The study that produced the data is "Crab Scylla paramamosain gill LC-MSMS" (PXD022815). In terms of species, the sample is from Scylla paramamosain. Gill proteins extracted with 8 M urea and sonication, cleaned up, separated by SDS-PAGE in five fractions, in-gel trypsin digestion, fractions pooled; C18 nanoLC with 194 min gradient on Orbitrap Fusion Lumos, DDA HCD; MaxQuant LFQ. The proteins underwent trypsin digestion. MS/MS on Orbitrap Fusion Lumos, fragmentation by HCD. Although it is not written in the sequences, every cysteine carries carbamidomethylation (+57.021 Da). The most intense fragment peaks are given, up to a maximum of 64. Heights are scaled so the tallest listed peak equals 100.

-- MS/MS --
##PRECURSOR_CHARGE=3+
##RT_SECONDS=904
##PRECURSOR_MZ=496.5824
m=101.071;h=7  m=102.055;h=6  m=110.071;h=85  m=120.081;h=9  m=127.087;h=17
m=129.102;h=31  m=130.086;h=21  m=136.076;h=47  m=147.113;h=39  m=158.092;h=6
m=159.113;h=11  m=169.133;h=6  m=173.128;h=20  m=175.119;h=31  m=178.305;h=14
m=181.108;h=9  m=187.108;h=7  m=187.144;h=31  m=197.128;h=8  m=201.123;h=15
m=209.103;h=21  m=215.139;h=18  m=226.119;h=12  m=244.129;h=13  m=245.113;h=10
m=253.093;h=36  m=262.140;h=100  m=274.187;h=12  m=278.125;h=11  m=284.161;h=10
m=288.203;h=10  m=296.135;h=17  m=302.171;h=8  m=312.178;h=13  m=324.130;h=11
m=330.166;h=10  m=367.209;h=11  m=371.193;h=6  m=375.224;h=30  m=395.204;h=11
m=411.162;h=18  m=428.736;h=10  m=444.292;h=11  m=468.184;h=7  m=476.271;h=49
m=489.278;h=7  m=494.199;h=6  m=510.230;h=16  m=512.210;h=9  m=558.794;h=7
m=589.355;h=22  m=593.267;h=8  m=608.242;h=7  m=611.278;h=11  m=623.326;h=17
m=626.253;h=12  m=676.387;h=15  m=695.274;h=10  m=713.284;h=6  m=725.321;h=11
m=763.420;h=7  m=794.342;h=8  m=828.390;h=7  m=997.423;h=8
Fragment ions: 110.071 is imm(H), 129.102 is y1-H2O+, 130.086 is y1-NH3+, 147.113 is y1+, 159.113 is a2+, 173.128 is int(SL-CO), 181.108 is int(AH-CO), 187.108 is b2+, 187.144 is int(LT-CO), 197.128 is int(LT-H2O), 201.123 is int(SL), 209.103 is int(AH), 215.139 is int(LT), 244.129 is y2-H2O+, 245.113 is y2-NH3+, 253.093 is int(HD), 262.140 is y2+, 278.125 is int(SAH-H2O), 284.161 is int(SLT-H2O), 296.135 is int(SAH), 302.171 is int(SLT), 324.130 is int(AHD), 330.166 is int(TID), 367.209 is a4+, 375.224 is y3+, 395.204 is b4+, 411.162 is int(SAHD), 468.184 is int(HDTN), 476.271 is y4+, 510.230 is b5+, 589.355 is y5+, 593.267 is b6-H2O+, 611.278 is b6+, 676.387 is y6+, 725.321 is b7+, 763.420 is y7+, 794.342 is b8-H2O+
Possible sequences:
* VSAHDTNSSLTIDK: 0.99
Mods: none
Chemical formula: C61H102N18O25
Calculated mass: 1486.7264 Da
Precursor error: -0.7 ppm
Matched intensity: 71%
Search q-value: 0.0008
Protein match: protein-glutamine gamma-glutamyltransferase (O3P69_015979, A0AAW0T978)
Protein positions: 347-360
Cleavage: one end was not made by the enzyme
Order not fixed by the main ion series: V1-S2, A3-H4